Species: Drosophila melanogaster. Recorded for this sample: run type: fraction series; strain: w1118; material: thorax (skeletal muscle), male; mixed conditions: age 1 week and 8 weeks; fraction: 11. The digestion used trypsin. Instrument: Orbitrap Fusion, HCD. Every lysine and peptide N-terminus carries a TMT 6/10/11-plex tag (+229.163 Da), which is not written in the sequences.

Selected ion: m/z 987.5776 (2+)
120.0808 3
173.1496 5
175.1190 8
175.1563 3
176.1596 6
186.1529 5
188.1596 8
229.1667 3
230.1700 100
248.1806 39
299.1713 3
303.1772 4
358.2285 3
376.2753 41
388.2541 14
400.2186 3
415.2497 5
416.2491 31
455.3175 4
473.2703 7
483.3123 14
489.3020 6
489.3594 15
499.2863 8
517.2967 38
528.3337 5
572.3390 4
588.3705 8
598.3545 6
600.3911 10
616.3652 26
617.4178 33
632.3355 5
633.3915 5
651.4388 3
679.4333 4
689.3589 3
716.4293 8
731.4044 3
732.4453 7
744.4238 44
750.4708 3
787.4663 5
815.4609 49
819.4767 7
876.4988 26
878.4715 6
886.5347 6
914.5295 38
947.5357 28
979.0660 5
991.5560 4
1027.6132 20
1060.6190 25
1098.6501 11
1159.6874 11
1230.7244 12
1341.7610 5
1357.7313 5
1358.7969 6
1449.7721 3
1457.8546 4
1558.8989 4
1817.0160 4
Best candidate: WTVQAVLAGSDQLK
Reliability: 99%
Mods: only the fixed ones
Calculated monoisotopic mass: 1973.1352 Da
Cleavages seen: 13 of 13
Source protein: Eukaryotic translation initiation factor 3 subunit D-1 (eIF3d1, Q9VCK0)
Protein positions: 442-455
Precursor neutral mass: 1973.141 Da
Peak labels:
y1: 376.2753
y2: 489.3594
y3: 617.4178
y4: 732.4453
y5: 819.4767
y6: 876.4988
y7: 947.5357
y8: 1060.6190
y9: 1159.6874
y10: 1230.7244
y12: 1457.8546
y13: 1558.8989
b1: 416.2491
b2: 517.2967
b3: 616.3652
b4: 744.4238
b5: 815.4609
b6: 914.5295
b7: 1027.6132
b8: 1098.6501
b11: 1357.7313
y3-NH3: 600.3911
y11-NH3: 1341.7610
b2-H2O: 499.2863
b3-H2O: 598.3545
a1: 388.2541
a2: 489.3020
a3: 588.3705
a4: 716.4293
a5: 787.4663
a6: 886.5347
p-NH3^2: 979.0660
internal-VQA: 299.1713
internal-TVQA: 400.2186
tag ion: 230.1700